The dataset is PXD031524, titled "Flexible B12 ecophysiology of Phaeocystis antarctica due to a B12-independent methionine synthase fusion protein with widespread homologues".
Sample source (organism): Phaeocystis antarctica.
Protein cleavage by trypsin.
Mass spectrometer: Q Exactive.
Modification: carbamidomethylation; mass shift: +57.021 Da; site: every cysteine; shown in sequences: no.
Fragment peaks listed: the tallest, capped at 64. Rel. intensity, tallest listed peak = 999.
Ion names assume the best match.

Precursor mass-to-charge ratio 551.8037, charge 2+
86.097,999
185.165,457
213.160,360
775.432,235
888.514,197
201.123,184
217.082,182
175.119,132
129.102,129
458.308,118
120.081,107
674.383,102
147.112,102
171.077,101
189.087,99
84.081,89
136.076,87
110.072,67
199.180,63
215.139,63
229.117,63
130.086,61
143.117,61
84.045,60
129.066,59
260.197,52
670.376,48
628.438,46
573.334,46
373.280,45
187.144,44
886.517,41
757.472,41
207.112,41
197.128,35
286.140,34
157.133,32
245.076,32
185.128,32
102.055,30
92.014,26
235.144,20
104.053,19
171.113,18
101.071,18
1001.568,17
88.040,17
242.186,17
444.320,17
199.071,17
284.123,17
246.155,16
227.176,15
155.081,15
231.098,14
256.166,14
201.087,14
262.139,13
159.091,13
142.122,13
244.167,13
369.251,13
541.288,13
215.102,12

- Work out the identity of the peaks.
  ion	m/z
y1 +K	147.11
y2 +L	260.20
y3 +L	373.28
y4 +A	444.32
y6 +AL	628.44
y7 +E	757.47
y8 +E	886.52
b2 +TD	217.08
y1-H2O	129.10
y1-NH3	130.09
y2-H2O	242.19
b2-H2O	199.07
a2	189.09
ALA internal	256.17
ALAL internal	369.25
imm(E-H2O)	84.05
imm(K-NH3)	84.08
imm(L/I)	86.10
imm(D)	88.04
imm(E)	102.06

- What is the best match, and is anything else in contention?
  TDEEALALLK, probability 99%
Another precursor seems to contribute: VLITTDVLAR (2+, m/z 550.84): y1 175.12, b2 213.16, y2 246.16, y4 458.31, y5 573.33, y6 674.38, y7 775.43, y8 888.51